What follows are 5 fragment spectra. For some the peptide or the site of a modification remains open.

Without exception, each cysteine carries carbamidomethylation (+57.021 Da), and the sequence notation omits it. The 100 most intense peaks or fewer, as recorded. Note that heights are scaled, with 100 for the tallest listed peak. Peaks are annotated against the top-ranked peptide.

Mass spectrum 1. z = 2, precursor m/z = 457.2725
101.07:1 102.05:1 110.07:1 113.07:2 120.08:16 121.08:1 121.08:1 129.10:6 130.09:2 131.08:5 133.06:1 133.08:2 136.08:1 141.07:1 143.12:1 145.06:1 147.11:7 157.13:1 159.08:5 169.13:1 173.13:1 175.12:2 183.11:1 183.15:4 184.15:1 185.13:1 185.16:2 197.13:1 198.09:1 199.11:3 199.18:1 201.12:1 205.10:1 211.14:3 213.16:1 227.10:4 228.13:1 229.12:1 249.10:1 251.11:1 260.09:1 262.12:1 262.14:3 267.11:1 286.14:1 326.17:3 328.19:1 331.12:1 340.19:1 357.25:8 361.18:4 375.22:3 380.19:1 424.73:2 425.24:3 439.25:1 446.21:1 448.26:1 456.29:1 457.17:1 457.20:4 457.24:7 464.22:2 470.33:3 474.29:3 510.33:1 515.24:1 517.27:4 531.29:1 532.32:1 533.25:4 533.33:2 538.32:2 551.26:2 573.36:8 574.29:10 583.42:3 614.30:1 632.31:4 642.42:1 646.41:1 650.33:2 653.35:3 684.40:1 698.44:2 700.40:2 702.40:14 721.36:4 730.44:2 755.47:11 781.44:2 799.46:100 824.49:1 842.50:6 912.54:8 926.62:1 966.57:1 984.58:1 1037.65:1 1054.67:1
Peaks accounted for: 147.11: y1 +K; 262.14: y2 +D; 375.22: y3 +L; 474.29: y4 +V; 573.36: y5 +V; 702.40: y6 +E; 799.46: y7 +P; 211.14: b2 +LP; 340.19: b3 +E; 439.25: b4 +V; 538.32: b5 +V; 129.10: y1-H2O; 130.09: y1-NH3; 684.40: y6-H2O; 781.44: y7-H2O; 183.15: a2; 510.33: a5; 448.26: precursor-NH3 2+; 912.54: precursor; 185.16: internal-VL-CO; 199.11: internal-PE-CO; 201.12: internal-EV-CO; 213.16: internal-VL; 227.10: internal-PE; 229.12: internal-EV; 326.17: internal-PEV; 328.19: internal-EVV; 425.24: internal-PEVV; 653.35: internal-PEVVLD; 102.05: imm. E; 184.15: a2 13C
Peptide: LPEVVLDK with an M+1 precursor
Probability: 90%

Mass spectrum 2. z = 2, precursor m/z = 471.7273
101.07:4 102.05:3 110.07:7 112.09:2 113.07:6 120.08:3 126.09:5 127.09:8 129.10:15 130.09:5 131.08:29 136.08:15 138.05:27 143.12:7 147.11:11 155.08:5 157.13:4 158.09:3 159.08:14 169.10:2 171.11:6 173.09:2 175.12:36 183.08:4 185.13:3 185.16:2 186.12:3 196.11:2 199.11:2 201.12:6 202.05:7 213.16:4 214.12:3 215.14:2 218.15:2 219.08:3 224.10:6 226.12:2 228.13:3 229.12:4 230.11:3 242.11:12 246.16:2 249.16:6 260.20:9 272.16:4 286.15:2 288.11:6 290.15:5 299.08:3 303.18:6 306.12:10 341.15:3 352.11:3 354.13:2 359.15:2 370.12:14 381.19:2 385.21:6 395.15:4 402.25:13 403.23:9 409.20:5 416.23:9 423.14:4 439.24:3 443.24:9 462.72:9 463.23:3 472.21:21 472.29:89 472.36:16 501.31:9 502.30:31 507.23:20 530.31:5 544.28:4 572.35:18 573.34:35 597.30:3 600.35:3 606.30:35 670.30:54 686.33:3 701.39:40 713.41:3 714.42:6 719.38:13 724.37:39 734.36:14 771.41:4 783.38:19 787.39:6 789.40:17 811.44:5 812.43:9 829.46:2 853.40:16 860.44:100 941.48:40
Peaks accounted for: 175.12: y1 +R; 246.16: y2 +A; 507.23: y4 +NM[Oxidation]; 670.30: y5 +Y; 783.38: y6 +I; 159.08: b2 +SA; 272.16: b3 +I; 158.09: y1-NH3; 443.24: y4-CH4SO; 606.30: y5-CH4SO; 719.38: y6-CH4SO; 131.08: a2; 112.09: imm. R-NH3; 136.08: imm. Y
Peptide: SAIYNM[Oxidation]AR with an M+1 precursor
Probability: 90%

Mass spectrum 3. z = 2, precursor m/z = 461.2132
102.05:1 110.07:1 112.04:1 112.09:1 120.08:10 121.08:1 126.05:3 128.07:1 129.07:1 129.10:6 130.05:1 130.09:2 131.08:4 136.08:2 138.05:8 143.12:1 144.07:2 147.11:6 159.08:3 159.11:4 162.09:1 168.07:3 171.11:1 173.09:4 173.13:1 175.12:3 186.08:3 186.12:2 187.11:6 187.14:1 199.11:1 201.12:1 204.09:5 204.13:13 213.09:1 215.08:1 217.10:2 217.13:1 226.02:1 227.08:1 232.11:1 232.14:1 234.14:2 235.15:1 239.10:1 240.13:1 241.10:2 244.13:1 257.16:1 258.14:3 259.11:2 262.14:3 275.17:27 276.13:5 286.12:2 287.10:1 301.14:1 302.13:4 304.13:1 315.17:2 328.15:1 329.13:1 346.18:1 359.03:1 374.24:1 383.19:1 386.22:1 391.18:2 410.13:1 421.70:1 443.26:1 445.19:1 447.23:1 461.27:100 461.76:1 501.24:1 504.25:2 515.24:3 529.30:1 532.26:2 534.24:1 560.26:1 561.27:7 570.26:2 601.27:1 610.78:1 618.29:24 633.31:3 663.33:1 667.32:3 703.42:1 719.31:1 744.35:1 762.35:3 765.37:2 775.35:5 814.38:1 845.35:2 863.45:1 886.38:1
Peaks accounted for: 175.12: y1 +R; 447.23: y4 +GNT; 504.25: y5 +G; 561.27: y6 +G; 618.29: y7 +G; 765.37: y8 +F; 383.19: y8 2+; 304.13: b2 +[Acetyl]-NF; 601.27: y7-NH3; 301.14: y7-NH3 2+; 286.12: b2-H2O; 287.10: b2-NH3; 129.07: a1; 276.13: a2; 112.09: imm. R-NH3; 120.08: imm. F; 121.08: imm. F 13C
Peptide: [Acetyl]-NFGGGGNTR
Probability: 75%

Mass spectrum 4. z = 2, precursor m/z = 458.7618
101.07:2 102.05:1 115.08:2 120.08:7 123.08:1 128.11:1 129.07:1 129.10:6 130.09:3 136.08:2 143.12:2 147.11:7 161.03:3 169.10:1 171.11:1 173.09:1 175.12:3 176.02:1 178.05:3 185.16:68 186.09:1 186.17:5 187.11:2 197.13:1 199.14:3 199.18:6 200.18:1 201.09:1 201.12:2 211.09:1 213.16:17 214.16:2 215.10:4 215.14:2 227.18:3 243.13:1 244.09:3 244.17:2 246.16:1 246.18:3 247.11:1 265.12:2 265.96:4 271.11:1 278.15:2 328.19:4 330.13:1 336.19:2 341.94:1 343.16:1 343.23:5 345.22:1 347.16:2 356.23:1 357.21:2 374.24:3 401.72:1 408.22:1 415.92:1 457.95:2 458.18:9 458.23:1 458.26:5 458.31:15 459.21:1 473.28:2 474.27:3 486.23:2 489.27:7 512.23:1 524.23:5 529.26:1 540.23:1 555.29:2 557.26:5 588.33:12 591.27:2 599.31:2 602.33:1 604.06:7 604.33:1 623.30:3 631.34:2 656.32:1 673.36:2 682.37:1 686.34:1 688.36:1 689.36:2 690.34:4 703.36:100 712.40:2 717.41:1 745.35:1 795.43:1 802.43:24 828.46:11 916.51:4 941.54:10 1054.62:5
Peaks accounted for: 147.11: y1 +K; 246.18: y2 +V; 374.24: y3 +Q; 489.27: y4 +D; 588.33: y5 +V; 703.36: y6 +D; 802.43: y7 +V; 401.72: y7 2+; 213.16: b2 +LV; 328.19: b3 +D; 129.10: y1-H2O; 130.09: y1-NH3; 356.23: y3-H2O; 357.21: y3-NH3; 686.34: y6-NH3; 185.16: a2; 458.26: precursor 2+; 187.11: internal-VD-CO; 215.10: internal-VD; 244.09: internal-DQ; 330.13: internal-DVD; 343.16: internal-VDQ; 101.07: imm. Q; 186.17: a2 13C; 214.16: b2 13C
Peptide: LVDVDQVK with an M+1 precursor
Probability: 99%

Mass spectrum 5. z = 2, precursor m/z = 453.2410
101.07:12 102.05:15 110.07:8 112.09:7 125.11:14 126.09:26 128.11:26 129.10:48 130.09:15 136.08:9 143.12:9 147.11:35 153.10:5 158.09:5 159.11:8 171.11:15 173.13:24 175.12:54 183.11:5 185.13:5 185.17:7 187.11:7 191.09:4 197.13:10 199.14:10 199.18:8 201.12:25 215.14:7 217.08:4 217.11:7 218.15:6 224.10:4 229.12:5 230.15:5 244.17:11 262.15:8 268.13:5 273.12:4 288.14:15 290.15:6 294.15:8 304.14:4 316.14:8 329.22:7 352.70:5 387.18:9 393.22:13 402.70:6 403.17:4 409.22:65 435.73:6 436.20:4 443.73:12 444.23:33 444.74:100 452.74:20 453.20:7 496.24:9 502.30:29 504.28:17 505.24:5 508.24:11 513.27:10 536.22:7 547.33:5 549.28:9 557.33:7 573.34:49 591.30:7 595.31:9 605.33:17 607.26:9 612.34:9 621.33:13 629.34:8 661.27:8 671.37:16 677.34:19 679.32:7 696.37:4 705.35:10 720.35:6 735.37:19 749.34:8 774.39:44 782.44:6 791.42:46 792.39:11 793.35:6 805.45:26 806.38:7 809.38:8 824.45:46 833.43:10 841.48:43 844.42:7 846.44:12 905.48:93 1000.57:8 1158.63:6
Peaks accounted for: 147.11: y1 +K; 294.15: y2 +M[Oxidation]; 393.22: y3 +V; 508.24: y4 +D; 621.33: y5 +L; 735.37: y6 +N; 171.11: b1 +[Acetyl]-K; 513.27: b4 +NLD; 612.34: b5 +V; 129.10: y1-H2O; 130.09: y1-NH3; 230.15: y2-CH4SO; 329.22: y3-CH4SO; 557.33: y5-CH4SO; 671.37: y6-CH4SO; 268.13: b2-NH3; 496.24: b4-NH3; 595.31: b5-NH3; 143.12: a1; 444.23: precursor-H2O 2+; 905.48: precursor
Peptide: [Acetyl]-KNLDVM[Oxidation]K
Probability: 35%
Close rivals: [Acetyl]-KNIDVM[Oxidation]K [35%]
The sequence fits with Ile and with Leu.

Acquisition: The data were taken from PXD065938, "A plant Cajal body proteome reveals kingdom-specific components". Sample source (organism): Nicotiana benthamiana. The enzyme used for digestion was trypsin. Multiply charged fragments may be listed at their singly charged m/z, since the data were charge-deconvoluted.